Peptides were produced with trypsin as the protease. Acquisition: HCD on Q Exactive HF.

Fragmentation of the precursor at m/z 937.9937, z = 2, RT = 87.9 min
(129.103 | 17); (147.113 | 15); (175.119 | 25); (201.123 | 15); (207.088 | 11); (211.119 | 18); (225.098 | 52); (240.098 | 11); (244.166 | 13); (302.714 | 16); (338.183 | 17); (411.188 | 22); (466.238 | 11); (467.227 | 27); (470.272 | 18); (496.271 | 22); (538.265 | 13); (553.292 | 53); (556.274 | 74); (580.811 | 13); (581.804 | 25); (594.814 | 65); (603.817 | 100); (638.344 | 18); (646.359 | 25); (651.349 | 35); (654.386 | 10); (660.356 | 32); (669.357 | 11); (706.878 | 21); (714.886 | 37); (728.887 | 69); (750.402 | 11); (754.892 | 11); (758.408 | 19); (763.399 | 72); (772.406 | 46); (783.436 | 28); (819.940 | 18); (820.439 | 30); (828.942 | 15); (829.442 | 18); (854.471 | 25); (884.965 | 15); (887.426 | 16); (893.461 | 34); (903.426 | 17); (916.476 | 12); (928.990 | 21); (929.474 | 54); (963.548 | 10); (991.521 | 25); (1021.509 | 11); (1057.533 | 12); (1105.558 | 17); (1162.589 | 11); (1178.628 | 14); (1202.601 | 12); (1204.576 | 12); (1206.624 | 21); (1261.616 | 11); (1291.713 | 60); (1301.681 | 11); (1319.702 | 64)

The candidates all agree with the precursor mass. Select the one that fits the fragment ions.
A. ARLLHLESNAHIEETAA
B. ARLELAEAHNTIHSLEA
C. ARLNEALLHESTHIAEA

B, peptide ARLELAEAHNTIHSLEA.

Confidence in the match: 99%
Interpreted peaks: {"y5": 556.27, "y6": 669.36, "y9": 1021.51, "b4": 470.27, "b6": 654.39, "b7": 783.44, "b8": 854.47, "b9": 991.52, "b9++": 496.27, "b10": 1105.56, "b10++": 553.29, "b11": 1206.62, "b11++": 603.82, "b12": 1319.70, "b12++": 660.36, "b13++": 728.89, "b14++": 772.41, "b15++": 828.94, "b16++": 893.46, "y5-H2O": 538.27, "y6-H2O": 651.35, "y11-NH3": 1204.58, "b2-NH3": 211.12, "b11-H2O++": 594.81, "b12-H2O": 1301.68, "b14-H2O++": 763.40, "b15-H2O++": 819.94, "b15-NH3++": 820.44, "b16-NH3++": 884.97, "a11": 1178.63, "a12": 1291.71, "precursor-H2O++": 928.99, "precursor-NH3++": 929.47, "SL internal": 201.12, "HS-H2O internal": 207.09, "HS internal": 225.10, "IHS internal": 338.18, "HNTI internal": 466.24, "HSLE internal": 467.23, "b15++ isotope": 829.44}